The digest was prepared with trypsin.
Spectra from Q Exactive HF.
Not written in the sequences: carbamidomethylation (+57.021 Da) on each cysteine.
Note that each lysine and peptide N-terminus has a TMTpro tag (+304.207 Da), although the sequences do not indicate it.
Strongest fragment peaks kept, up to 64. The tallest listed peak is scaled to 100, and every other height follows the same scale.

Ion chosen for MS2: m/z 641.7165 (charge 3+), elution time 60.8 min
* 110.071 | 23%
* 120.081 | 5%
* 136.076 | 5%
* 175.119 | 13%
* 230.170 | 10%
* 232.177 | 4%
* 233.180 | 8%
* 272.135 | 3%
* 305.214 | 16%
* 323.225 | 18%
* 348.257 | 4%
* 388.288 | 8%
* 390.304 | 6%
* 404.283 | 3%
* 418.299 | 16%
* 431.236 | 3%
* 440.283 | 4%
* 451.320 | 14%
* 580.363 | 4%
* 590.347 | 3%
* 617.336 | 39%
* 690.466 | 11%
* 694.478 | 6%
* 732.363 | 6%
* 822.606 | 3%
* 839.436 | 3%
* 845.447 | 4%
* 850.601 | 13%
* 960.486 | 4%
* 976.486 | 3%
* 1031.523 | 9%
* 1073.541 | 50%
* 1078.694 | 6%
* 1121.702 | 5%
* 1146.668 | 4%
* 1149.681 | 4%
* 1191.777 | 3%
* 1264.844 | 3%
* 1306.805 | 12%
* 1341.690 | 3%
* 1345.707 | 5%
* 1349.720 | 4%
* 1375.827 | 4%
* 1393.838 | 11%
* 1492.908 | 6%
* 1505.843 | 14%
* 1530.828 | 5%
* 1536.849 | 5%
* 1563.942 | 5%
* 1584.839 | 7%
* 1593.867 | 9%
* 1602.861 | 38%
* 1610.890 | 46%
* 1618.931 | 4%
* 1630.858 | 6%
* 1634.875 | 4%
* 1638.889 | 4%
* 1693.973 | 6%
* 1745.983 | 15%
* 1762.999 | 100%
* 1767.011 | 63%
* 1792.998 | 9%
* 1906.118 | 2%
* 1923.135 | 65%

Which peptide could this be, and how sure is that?
LKPMLDSVAANR, 99%

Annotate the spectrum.
175.119,y1
272.135,y2-NH3
305.214,cleaved tag
390.304,a1
418.299,b1
431.236,y4
617.336,y6
732.363,y7
822.606,a2
845.447,y8
850.601,b2
976.486,y9
1073.541,y10
1078.694,b4
1191.777,b5
1306.805,b6
1375.827,b7-H2O
1393.838,b7
1492.908,b8
1505.843,y11
1563.942,b9
1923.135,prec

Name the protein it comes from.
Dual 3',5'-cyclic-AMP and -GMP phosphodiesterase 11A (Pde11a, Q8VID6), residues 891 to 902.

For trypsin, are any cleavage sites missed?
Count: 0.

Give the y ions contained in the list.
y1, y4, y6, y7, y8, y9, y10 and y11.